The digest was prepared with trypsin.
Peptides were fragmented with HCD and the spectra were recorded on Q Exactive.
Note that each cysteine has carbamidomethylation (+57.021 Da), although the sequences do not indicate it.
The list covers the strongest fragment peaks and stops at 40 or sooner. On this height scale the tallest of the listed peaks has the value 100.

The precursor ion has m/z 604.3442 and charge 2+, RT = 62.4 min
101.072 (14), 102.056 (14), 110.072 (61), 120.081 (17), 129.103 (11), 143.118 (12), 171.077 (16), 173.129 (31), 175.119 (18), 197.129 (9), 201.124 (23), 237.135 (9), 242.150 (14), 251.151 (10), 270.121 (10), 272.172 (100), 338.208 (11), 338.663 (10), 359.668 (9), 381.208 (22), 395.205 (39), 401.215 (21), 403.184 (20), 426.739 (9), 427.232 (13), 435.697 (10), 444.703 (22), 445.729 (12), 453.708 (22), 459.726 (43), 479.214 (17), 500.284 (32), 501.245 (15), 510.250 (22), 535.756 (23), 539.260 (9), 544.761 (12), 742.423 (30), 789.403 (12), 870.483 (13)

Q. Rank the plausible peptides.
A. [Gln->pyro-Glu]-QILQK[GG]VEPR (0.99)

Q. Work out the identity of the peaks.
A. 175.12: y1 | 272.17: y2 | 401.22: y3 | 500.28: y4 | 742.42: y5 | 870.48: y6 | 338.21: b3 | 426.74: y6-H2O++ | 427.23: y6-NH3++ | 197.13: a2 | 101.07: imm(Q) | 102.06: imm(E)

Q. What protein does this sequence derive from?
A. NFX1-type zinc finger-containing protein 1 (ZNFX1, Q9P2E3), residues 993 to 1001.

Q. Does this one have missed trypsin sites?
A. Zero missed sites.

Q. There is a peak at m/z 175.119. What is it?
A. Ion: y1. m/z: 175.119. Corresponds to the last residue (R), charge 1+.

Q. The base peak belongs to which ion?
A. The m/z 272.172 peak is y2, meaning the last 2 residues (PR), charge 1+.